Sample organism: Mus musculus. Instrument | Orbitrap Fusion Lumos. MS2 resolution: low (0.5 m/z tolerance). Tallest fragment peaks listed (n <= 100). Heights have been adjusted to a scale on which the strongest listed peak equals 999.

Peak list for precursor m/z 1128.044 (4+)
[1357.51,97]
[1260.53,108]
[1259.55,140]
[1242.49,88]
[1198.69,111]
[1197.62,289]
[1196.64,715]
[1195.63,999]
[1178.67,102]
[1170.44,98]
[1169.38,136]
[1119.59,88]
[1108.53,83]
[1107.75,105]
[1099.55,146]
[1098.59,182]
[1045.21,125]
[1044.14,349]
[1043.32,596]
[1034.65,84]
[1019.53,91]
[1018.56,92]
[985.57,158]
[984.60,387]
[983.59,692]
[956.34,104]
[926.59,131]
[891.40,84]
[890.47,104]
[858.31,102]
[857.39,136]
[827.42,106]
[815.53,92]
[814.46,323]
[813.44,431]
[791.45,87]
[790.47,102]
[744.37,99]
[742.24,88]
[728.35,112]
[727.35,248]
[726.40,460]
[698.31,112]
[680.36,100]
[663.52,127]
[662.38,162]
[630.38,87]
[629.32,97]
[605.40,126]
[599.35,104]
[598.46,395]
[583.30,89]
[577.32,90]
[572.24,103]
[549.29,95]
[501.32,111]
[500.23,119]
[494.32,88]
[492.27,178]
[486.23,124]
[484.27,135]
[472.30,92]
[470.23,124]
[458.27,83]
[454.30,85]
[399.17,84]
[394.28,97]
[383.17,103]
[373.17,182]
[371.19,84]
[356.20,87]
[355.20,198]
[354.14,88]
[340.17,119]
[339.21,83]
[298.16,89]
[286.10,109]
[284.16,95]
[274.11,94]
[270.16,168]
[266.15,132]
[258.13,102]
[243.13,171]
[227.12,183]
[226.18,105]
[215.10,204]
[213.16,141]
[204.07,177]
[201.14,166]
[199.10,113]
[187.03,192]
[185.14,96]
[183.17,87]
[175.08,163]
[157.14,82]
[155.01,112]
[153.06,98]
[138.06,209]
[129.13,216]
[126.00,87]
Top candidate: DVLGDS[Phospho]EEEDMGLLEVGVTDIKPPAPELGPMPDGLSPQQVVR - highly likely
PTMs: phosphorylation on S6
Chemical formula: C191H311N48O71PS2
Organism: Mus musculus
Residues the ladder does not order: D1-V2, L3-D5, S6-D10, M11-G12, L13-K22, P23-M31
Labelled peaks: 175.08 -> y1, 274.11 -> y2, 373.17 -> y3, 501.32 -> y4, 629.32 -> y5, 726.40 -> y6, 813.44 -> y7, 926.59 -> y8, 983.59 -> y9, 1098.59 -> y10, 1195.63 -> y11, 598.46 -> y11(2+), 1043.32 -> y20(2+), 215.10 -> b2, 500.23 -> b5, 1169.38 -> b10, 1357.51 -> b12, 157.14 -> y1-H2O, 355.20 -> y3-H2O, 484.27 -> y4-NH3, 698.31 -> b7-H3PO4, 827.42 -> b8-H3PO4, 956.34 -> b9-H3PO4, 1259.55 -> b12-H3PO4, 727.35 -> y6 isotope, 984.60 -> y9 isotope, 1099.55 -> y10 isotope, 1170.44 -> b10 isotope, 1196.64 -> y11 isotope, 1260.53 -> b12-H3PO4 isotope